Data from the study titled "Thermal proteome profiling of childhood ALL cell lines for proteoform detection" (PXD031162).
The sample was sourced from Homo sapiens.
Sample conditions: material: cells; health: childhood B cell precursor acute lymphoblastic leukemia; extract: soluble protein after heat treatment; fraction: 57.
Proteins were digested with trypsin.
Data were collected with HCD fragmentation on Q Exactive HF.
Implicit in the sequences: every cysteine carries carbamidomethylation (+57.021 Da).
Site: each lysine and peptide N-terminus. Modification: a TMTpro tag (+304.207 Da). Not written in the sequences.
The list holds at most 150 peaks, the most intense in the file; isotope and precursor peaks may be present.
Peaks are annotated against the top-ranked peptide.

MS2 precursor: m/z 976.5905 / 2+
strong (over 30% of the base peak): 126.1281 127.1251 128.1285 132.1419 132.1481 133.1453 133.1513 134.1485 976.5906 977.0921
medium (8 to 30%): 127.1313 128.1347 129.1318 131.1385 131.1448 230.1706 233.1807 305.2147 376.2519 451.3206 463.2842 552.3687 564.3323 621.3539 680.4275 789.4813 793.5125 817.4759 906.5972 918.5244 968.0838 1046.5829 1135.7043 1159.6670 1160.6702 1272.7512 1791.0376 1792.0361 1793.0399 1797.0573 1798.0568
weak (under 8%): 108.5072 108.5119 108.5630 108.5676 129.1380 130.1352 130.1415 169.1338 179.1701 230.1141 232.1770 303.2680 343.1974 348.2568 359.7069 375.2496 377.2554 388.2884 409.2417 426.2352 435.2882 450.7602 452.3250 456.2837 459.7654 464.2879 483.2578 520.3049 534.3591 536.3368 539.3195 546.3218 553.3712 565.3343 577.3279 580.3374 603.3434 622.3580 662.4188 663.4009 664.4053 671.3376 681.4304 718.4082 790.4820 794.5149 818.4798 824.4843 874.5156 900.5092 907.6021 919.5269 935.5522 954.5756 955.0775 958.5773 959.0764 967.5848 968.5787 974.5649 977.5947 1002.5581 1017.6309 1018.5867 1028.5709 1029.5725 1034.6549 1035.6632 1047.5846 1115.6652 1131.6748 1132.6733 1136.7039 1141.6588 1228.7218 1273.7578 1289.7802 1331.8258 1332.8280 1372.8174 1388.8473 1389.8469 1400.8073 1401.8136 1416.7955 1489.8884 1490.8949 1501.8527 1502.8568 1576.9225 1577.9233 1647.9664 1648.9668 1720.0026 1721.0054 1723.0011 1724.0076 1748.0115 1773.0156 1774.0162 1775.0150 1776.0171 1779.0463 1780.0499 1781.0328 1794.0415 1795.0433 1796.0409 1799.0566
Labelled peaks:
y1 451.3206
y2 552.3687
y3 680.4275
y4 793.5125
y5 906.5972
y6 1034.6549
y7 1135.7043
y9 1331.8258
y10 1388.8473
y11 1489.8884
y12 1576.9225
b1 376.2519
b2 463.2842
b3 564.3323
b4 621.3539
b5 718.4082
b6 817.4759
b7 918.5244
b8 1046.5829
b9 1159.6670
b10 1272.7512
b11 1400.8073
b12 1501.8527
y2-H2O 534.3591
y3-H2O 662.4188
y3-NH3 663.4009
y6-NH3 1017.6309
b3-H2O 546.3218
b4-H2O 603.3434
b7-H2O 900.5092
b8-H2O 1028.5709
b9-H2O 1141.6588
a1 348.2568
a2 435.2882
a3 536.3368
a6 789.4813
a8 1018.5867
a9 1131.6748
a11 1372.8174
precursor-H2O(2+) 967.5848
precursor-NH3(2+) 968.0838
precursor(2+) 976.5906
internal TQ 230.1141
internal TQI 343.1974
internal PVTQ 426.2352
internal TQII 456.2837
internal PVTQI 539.3195
intact tag 305.2147
reporter ion 126.1281
reporter ion 127.1251
reporter ion 127.1313
reporter ion 128.1285
reporter ion 128.1347
reporter ion 129.1318
reporter ion 129.1380
reporter ion 130.1352
reporter ion 130.1415
reporter ion 131.1385
reporter ion 131.1448
reporter ion 132.1419
reporter ion 132.1481
reporter ion 133.1453
reporter ion 133.1513
reporter ion 134.1485
b1 13C 377.2554
y1 13C 452.3250
b2 13C 464.2879
y2 13C 553.3712
b3 13C 565.3343
b4 13C 622.3580
y3-NH3 13C 664.4053
y3 13C 681.4304
a6 13C 790.4820
y4 13C 794.5149
b6 13C 818.4798
y5 13C 907.6021
b7 13C 919.5269
precursor-NH3(2+) 13C 968.5787
precursor(2+) 13C 977.0921
precursor(2+) 13C2 977.5947
b8-H2O 13C 1029.5725
y6 13C 1035.6632
b8 13C 1047.5846
a9 13C 1132.6733
y7 13C 1136.7039
b9 13C 1160.6702
b10 13C 1273.7578
y9 13C 1332.8280
y10 13C 1389.8469
b11 13C 1401.8136
y11 13C 1490.8949
b12 13C 1502.8568
y12 13C 1577.9233
Candidates, best first: {"ASTGPVTQIIQTK": "confident, 99%"}
Modified residues: only the fixed ones | Formula: C74[13C]14H152N18[15N]4O26 | Calculated mass: 1951.1599 Da | Precursor mass error: +3.3 ppm | Taxon: Homo sapiens | Residues whose order the peaks leave open: none